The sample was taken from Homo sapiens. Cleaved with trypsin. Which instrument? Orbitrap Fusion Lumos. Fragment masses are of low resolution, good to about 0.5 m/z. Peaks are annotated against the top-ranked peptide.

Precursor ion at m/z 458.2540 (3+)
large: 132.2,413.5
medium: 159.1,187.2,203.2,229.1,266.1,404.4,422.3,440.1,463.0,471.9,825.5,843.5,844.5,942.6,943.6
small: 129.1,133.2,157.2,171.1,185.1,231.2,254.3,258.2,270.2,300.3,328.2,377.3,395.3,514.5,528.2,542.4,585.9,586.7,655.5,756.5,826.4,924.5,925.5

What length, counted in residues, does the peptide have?
Length: 12 residues.

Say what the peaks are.
132.2 y1, 185.1 y2-H2O, 203.2 y2, 266.1 b2, 328.2 b5²⁺, 377.3 b3-H2O, 395.3 b3, 413.5 b7-H2O²⁺, 422.3 b7²⁺, 463.0 b8-H2O²⁺, 471.9 b8²⁺, 542.4 b4, 585.9 b10²⁺, 655.5 b5, 756.5 b6, 825.5 b7-H2O, 843.5 b7, 844.5 b7 iso1, 924.5 b8-H2O, 942.6 b8, 943.6 b8 iso1

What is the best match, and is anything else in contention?
1. KHEFLTSVLDAL (0.99)

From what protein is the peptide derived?
SPARC-related modular calcium-binding protein 2 (SMOC2, Q9H3U7), residues 309 to 320.